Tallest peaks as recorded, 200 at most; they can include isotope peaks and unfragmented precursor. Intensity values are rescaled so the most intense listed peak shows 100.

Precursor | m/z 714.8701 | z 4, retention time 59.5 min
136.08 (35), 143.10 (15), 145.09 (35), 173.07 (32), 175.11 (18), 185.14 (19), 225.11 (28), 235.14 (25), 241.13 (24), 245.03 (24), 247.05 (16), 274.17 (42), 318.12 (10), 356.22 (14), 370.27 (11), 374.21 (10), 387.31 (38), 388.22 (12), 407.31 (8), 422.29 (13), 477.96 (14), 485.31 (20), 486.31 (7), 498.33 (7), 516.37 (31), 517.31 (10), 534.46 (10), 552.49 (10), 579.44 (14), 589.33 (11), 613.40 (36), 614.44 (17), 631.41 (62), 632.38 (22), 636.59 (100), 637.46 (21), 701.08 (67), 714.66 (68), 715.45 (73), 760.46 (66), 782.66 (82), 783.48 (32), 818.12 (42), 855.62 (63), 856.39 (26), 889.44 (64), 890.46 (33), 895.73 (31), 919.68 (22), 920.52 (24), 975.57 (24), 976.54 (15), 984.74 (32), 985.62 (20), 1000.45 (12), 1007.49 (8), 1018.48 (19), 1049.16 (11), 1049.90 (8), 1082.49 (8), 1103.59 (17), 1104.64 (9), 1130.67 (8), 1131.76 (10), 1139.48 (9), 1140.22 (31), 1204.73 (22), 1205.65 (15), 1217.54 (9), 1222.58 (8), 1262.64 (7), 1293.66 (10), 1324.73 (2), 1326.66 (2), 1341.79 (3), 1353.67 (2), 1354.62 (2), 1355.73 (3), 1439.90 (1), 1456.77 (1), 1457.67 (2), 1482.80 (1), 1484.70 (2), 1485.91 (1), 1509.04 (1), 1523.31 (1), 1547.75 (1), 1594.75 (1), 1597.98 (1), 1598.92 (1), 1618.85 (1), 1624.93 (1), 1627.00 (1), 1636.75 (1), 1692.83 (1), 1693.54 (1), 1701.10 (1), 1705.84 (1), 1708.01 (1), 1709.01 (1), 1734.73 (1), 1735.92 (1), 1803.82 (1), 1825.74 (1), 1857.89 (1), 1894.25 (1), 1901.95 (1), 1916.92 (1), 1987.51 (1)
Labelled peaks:
m/z 175.11: y1 +R
m/z 274.17: y2 +V
m/z 477.96: y9²⁺
m/z 534.46: y10²⁺ +L
m/z 636.59: y12²⁺ +GF
m/z 701.08: y13²⁺ +E
m/z 782.66: y14²⁺ +Y
m/z 818.12: y15²⁺ +A
m/z 1735.92: y16 +T
m/z 1139.48: y22²⁺
m/z 760.46: y22³⁺
m/z 173.07: b2 +TA
m/z 1222.58: b13
m/z 1293.66: b14 +A
m/z 1456.77: b15 +Y
m/z 1341.79: b27²⁺
m/z 498.33: y5-NH3
m/z 1130.67: y22-H2O²⁺
m/z 1103.59: b12-H2O
m/z 1204.73: b13-H2O
m/z 145.09: a2
m/z 579.44: b6 or y16³⁺
m/z 895.73: b18²⁺ or y26³⁺
m/z 1082.49: y21-NH3²⁺ or y21-H2O²⁺
m/z 136.08: Imm-Y
m/z 1104.64: b12-H2O isotope
m/z 1205.65: b13-H2O isotope
Leading candidate: TALGVHPETGTGTAYEGFLSVPRPSGVR 0.90
Modified residues: none | Elemental formula: C126H198N36O40 | Mass error: -1.9 ppm | Intensity explained: 38% | Cleavages seen: 11 of 27 | Residues whose order the peaks leave open: T1-A2, L3-H6, P7-G12, G17-F18, S20-G26

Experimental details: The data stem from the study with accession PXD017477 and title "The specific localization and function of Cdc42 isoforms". The sample comes from Homo sapiens. Sample details: strain: HEK; material: cell lysate; extract: GFP-Trap immunoprecipitation, on-bead trypsin/LysC digest; time: 2 days after transfection. Protease: trypsin. Fragment spectra were generated by HCD and measured on Orbitrap Fusion. Fragment tolerance: 0.5 m/z.